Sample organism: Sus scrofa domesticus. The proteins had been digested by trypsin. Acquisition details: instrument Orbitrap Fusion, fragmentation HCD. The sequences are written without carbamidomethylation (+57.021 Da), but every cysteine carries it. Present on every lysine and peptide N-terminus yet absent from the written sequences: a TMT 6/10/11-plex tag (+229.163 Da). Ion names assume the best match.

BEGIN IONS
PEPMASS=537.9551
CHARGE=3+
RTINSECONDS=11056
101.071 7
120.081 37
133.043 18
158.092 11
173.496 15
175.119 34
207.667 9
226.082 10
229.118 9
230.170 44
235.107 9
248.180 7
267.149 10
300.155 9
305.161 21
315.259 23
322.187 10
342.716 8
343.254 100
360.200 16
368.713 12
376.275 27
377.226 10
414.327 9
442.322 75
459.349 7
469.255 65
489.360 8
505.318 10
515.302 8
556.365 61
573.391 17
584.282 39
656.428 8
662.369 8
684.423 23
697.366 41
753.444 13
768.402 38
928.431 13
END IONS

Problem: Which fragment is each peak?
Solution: 175.119: y1 | 322.187: y2 | 469.255: y3 | 584.282: y4 | 697.366: y5 | 768.402: y6 | 928.431: y7 | 343.254: b1 | 442.322: b2 | 556.365: b3 | 684.423: b4 | 158.092: y1-NH3 | 305.161: y2-NH3 | 315.259: a1 | 414.327: a2 | 656.428: a4 | 229.118: int LD | 300.155: int ALD | 101.071: Q immonium | 120.081: F immonium | 133.043: C(cam) immonium | 230.170: tag ion

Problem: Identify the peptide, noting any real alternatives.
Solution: LVNQCALDFFR - 99%

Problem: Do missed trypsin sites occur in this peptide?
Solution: None present.

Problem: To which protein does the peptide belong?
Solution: NADH dehydrogenase [ubiquinone] 1 alpha subcomplex subunit 8 (NDUFA8, F1SLR1), residues 139 to 149 (other genes whose proteins hold it: 6).

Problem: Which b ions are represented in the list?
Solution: b1, b2, b3 and b4.